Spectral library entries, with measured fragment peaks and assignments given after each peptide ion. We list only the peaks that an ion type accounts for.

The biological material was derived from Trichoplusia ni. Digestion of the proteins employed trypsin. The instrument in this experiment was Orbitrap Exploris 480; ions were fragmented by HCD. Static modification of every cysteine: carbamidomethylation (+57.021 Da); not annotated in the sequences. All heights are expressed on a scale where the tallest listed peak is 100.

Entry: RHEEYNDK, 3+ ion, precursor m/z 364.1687
129.104	56 y1-H2O
130.087	35 y1-NH3
136.077	100 imm(Y)
147.114	38 y1
147.588	55 b2 2+
212.111	32 b3 2+
262.142	27 y2
266.176	19 a2
276.633	44 b4 2+
294.170	74 b2
376.188	26 y3
539.250	28 y4
552.257	66 b4
How sure: almost certain, 99%

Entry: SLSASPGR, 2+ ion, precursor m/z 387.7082
141.067	2 int(SA-H2O)
158.094	2 y1-NH3
159.078	4 int(SA)
173.130	100 a2
175.120	8 y1
201.125	14 b2
256.131	16 int(ASP)
270.148	3 b3-H2O
278.647	5 y6-H2O 2+
312.168	9 y3-NH3
329.196	12 y3
378.706	3 precursor-H2O 2+
399.202	2 y4-NH3
416.226	14 y4
487.266	15 y5
556.288	6 y6-H2O
574.298	89 y6
How sure: almost certain, 99%

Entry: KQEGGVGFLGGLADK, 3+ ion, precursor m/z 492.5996
120.082	100 imm(F)
129.103	15 y1-H2O
228.136	19 int(LGG)
262.142	24 y2
333.180	16 y3
500.250	12 b5
503.284	17 y5
560.308	92 y6
599.315	14 b6
656.339	62 b7
673.391	40 y7
803.412	42 b8
How sure: almost certain, 99%

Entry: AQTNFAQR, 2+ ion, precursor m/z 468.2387
120.082	5 imm(F)
172.110	4 a2
175.120	23 y1
183.078	28 b2-NH3
198.089	2 int(TN-H2O)
200.104	32 b2
216.099	7 int(TN)
283.143	2 b3-H2O
286.153	6 y2-NH3
301.154	2 b3
303.180	10 y2
345.158	2 int(TNF-H2O)
357.189	6 y3-NH3
363.169	2 int(TNF)
374.217	19 y3
423.718	8 y7-H2O 2+
434.204	3 int(TNFA)
521.287	21 y4
618.305	4 y5-NH3
635.330	29 y5
718.371	4 y6-H2O
719.358	5 y6-NH3
736.379	100 y6
847.411	18 y7-NH3
How sure: almost certain, 99%

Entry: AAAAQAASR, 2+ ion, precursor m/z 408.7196
143.083	100 b2
175.120	14 y1
200.105	16 int(AQ)
214.119	56 b3
257.642	35 y5-H2O 2+
333.190	22 y3
404.227	78 y4
515.262	21 y5-NH3
532.286	65 y5
603.324	69 y6
674.362	82 y7
How sure: almost certain, 99%

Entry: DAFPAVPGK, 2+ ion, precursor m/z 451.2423
120.082	100 imm(F)
129.103	4 y1-H2O
130.087	2 y1-NH3
141.103	3 int(PA-CO)
147.114	6 y1
155.083	2 int(PG)
159.077	20 a2
169.098	14 int(PA)
186.125	2 y2-H2O
187.073	14 b2
204.135	8 y2
217.135	2 int(FP-CO)
245.130	1 int(FP)
268.167	7 int(PAV)
283.179	4 y3-H2O
284.678	27 y6 2+
301.189	83 y3
316.168	2 int(AFP)
334.141	1 b3
358.213	2 y7 2+
365.221	1 int(PAVP)
400.258	7 y4
415.237	1 int(FPAV)
471.295	5 y5
568.349	25 y6
715.417	2 y7
How sure: almost certain, 99%